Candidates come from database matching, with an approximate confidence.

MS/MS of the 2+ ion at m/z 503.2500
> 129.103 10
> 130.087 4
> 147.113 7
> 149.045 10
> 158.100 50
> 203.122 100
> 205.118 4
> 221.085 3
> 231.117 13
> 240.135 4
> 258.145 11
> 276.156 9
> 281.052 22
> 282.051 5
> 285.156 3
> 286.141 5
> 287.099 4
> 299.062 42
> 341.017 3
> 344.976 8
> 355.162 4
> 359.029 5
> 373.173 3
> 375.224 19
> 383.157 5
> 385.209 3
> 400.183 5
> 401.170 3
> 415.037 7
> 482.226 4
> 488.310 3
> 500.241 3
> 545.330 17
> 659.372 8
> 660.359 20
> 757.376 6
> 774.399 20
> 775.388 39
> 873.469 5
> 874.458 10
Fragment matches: 147.113 -> y1 +K, 276.156 -> y2 +E, 375.224 -> y3 +V, 488.310 -> y4 +I, 545.330 -> y5 +G, 660.359 -> y6 +N[Deamidated], 775.388 -> y7 +D, 874.458 -> y8 +V, 231.117 -> b2 +MV, 129.103 -> y1-H2O, 130.087 -> y1-NH3, 258.145 -> y2-H2O, 757.376 -> y7-H2O, 203.122 -> a2, 286.141 -> int. N[Deamidated]GI, 385.209 -> int. N[Deamidated]GIV, 401.170 -> int. DN[Deamidated]GI
Proposed peptide: MVDN[Deamidated]GIVEK [confident, 99%]
PTMs: deamidation on N4
Elemental formula: C42H72N10O16S
Bond coverage: 8 of 8
Protein: Rap1 GTPase-GDP dissociation stimulator 1 (RAP1GDS1, P52306)
Protein positions: 353-361

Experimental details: The sample comes from Homo sapiens. Fragmentation used: HCD.